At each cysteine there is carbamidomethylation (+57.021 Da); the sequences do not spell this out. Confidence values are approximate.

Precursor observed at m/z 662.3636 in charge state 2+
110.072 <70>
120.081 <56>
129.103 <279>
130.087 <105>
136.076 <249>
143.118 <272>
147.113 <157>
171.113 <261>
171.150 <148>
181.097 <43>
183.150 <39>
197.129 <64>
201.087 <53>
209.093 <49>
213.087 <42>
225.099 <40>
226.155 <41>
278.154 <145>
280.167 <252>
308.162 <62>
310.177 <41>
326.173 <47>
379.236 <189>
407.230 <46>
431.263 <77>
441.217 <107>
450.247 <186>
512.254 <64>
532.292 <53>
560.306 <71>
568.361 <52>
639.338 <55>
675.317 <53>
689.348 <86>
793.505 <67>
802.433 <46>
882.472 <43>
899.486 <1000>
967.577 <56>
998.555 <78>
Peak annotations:
147.113: y1
431.263: y4
560.306: y5
689.348: y6
802.433: y7
899.486: y8
450.247: y8^2
998.555: y9
326.173: b3
129.103: y1-18
130.087: y1-17
209.093: b2-18
308.162: b3-18
407.230: b4-18
143.118: internal-GL-28
171.113: internal-GL
197.129: internal-PV
639.338: internal-PLEEGL
Candidate sequences:
1. EPVVPLEEGLNK (0.99)
Molecular formula: C59H98N14O20
Backbone bonds with an ion: 7 of 11
From protein: UDP-glucuronic acid decarboxylase 1 (UXS1, Q8NBZ7)
Protein positions: 375-386
Measured neutral mass: 1322.713 Da
Residues whose order the peaks leave open: E1-V3, G9-N11

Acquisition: The material is from Homo sapiens. Fragmented by HCD.